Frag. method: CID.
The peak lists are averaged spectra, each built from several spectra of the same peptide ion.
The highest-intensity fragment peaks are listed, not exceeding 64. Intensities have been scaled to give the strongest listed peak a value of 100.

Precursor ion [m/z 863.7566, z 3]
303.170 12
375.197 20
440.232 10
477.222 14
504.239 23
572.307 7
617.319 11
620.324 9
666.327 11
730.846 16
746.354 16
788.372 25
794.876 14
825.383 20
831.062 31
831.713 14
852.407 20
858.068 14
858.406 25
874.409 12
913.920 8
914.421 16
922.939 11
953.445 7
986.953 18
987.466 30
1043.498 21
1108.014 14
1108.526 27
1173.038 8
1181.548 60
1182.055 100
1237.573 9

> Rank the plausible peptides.
VQFELEQQQQHQLQQEQHQR - high, 99%

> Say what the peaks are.
303.170 → y2
375.197 → b3
440.232 → y3
477.222 → y7^2
504.239 → b4
617.319 → b5
666.327 → y10^2
746.354 → b6
825.383 → y6
858.068 → p-NH3^3
858.406 → y13^2
874.409 → b7
913.920 → y14-NH3^2
914.421 → y14-NH3^2 M+1
953.445 → y7
986.953 → y15^2
987.466 → y15^2 M+1
1043.498 → y16^2
1108.014 → y17^2
1108.526 → y17^2 M+1
1173.038 → y18-NH3^2
1181.548 → y18^2
1182.055 → y18^2 M+1

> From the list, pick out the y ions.
y2, y3, y6, y7, y10, y13, y15, y16, y17 and y18.

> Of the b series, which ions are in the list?
b3, b4, b5, b6 and b7.

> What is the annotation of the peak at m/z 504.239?
The ion at m/z 504.239 is b4, corresponding to the first 4 residues (VQFE), charge 1+.